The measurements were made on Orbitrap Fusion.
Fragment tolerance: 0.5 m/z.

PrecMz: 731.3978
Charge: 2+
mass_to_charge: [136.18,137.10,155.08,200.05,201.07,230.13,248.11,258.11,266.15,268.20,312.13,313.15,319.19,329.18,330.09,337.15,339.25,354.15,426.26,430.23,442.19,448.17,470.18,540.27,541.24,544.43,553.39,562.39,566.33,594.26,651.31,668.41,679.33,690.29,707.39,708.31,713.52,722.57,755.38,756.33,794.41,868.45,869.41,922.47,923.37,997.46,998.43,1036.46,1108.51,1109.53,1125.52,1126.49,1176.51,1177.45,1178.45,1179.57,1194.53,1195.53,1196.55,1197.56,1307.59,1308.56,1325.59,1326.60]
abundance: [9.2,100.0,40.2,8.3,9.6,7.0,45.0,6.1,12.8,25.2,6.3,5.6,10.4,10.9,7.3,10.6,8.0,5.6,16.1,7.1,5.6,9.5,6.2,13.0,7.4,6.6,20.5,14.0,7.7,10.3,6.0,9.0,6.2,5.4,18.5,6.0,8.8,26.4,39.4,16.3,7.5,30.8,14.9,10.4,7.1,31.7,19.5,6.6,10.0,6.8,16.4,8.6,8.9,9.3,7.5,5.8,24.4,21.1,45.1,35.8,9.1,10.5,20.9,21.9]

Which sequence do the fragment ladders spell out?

With a charge of 2+, the precursor at m/z 731.3978 amounts to 1460.781 Da as a neutral molecule.

y ions: C-terminus first, starting mass water plus a proton (19.018):
y ion 155.08: +136.06 = a gap of unknown composition
y ion 268.20: +113.12 = L/I
y ion 339.25: +71.05 = A
y ion 426.26: +87.01 = S
y ion 540.27: +114.01 = N
y ion 668.41: +128.14 = K/Q
y ion 755.38: +86.97 = S
y ion 868.45: +113.07 = L/I
y ion 997.46: +129.01 = E
y ion 1125.52: +128.06 = K/Q
y ion 1196.55: +71.03 = A
y ion 1325.59: +129.04 = E
End of the y ladder to MH+: 136.20 = a gap of unknown composition

b ladder (N-terminus first), start = proton (1.007):
b2 266.15: +265.14 = a gap, perhaps H + K/Q
b3 337.15: +71.00 = A
b5 594.26: +257.11 = a gap, perhaps A + W, or C(+57.02) + P, or E + K/Q, or R + T
b6 707.39: +113.13 = L/I
b7 794.41: +87.02 = S
b8 922.47: +128.06 = K/Q
b9 1036.46: +113.99 = N
b11 1194.53: +158.07 = a gap, perhaps A + S, or G + T
b12 1307.59: +113.06 = L/I
Delta (MH+ - H2O - last b): 136.19 = a gap of unknown composition

What the steps support is [136.20]EA(K/Q)ELS(K/Q)NSAL[136.06]; they leave the rest open. Each L may be isoleucine.

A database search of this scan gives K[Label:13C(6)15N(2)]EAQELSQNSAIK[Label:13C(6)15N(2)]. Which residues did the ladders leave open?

Gap 136.20 -> K[Label:13C(6)15N(2)] (136.109)
Gap 136.06 -> K[Label:13C(6)15N(2)] (136.109)
Peptide mass: 1460.781 Da (calculated).

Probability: 0.99
What each peak is: 137.10 -> y1-H2O, 155.08 -> y1, 248.11 -> b2-H2O, 266.15 -> b2, 268.20 -> y2, 319.19 -> b3-H2O, 337.15 -> b3, 339.25 -> y3, 354.15 -> b6^2, 426.26 -> y4, 448.17 -> b4-NH3, 540.27 -> y5, 562.39 -> b10^2, 566.33 -> a5, 594.26 -> b5, 651.31 -> y6-NH3, 668.41 -> y6, 679.33 -> a6, 690.29 -> b6-NH3, 707.39 -> b6, 708.31 -> b6 isotope, 722.57 -> parent-H2O^2, 755.38 -> y7, 756.33 -> y7 isotope, 794.41 -> b7, 868.45 -> y8, 869.41 -> y8 isotope, 922.47 -> b8, 923.37 -> b8 isotope, 997.46 -> y9, 998.43 -> y9 isotope, 1036.46 -> b9, 1108.51 -> y10-NH3, 1109.53 -> y10-NH3 isotope, 1125.52 -> y10, 1126.49 -> y10 isotope, 1176.51 -> b11-H2O, 1177.45 -> b11-NH3, 1178.45 -> b11-NH3 isotope, 1194.53 -> b11, 1195.53 -> b11 isotope, 1196.55 -> y11, 1197.56 -> y11 isotope, 1307.59 -> b12, 1308.56 -> y12-NH3, 1325.59 -> y12, 1326.60 -> y12 isotope